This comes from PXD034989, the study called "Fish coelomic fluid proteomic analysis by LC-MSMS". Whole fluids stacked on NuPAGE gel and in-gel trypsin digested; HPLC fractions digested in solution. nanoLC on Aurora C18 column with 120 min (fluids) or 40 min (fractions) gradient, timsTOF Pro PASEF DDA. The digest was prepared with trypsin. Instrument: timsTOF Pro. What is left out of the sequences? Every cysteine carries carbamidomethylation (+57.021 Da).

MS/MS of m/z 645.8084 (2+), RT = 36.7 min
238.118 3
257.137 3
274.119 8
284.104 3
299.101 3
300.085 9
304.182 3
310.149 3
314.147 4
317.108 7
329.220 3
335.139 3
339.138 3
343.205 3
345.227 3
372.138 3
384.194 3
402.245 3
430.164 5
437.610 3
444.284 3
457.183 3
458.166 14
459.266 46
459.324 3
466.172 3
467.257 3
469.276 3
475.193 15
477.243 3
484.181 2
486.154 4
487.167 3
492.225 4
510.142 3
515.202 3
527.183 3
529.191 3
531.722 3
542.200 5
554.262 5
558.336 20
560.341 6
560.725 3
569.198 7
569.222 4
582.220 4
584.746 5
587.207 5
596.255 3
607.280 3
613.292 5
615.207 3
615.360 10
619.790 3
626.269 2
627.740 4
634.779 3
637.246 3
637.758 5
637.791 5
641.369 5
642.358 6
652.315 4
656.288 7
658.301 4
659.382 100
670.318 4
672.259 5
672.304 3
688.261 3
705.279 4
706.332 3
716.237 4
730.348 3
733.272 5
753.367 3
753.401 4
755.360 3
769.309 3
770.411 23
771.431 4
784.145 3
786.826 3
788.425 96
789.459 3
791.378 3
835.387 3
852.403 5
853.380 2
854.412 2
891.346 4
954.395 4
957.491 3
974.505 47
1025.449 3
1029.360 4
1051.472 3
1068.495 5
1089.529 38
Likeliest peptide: SNDWETVGVQR
Reliability: 99%
PTMs: none | Elemental formula: C54H83N17O20 | Calculated mass: 1289.6000 Da | Error: +1.7 ppm | Precursor neutral mass: 1289.602 Da
Peak annotations:
ion	m/z
b3-H2O	299.101
b3-NH3	300.085
b3	317.108
y3	402.245
y4	459.266
y5	558.336
b5-NH3	615.207
y6-H2O	641.369
y6-NH3	642.358
y6	659.382
a6	705.279
b6	733.272
y7-H2O	770.411
y7	788.425
y8	974.505
y9	1089.529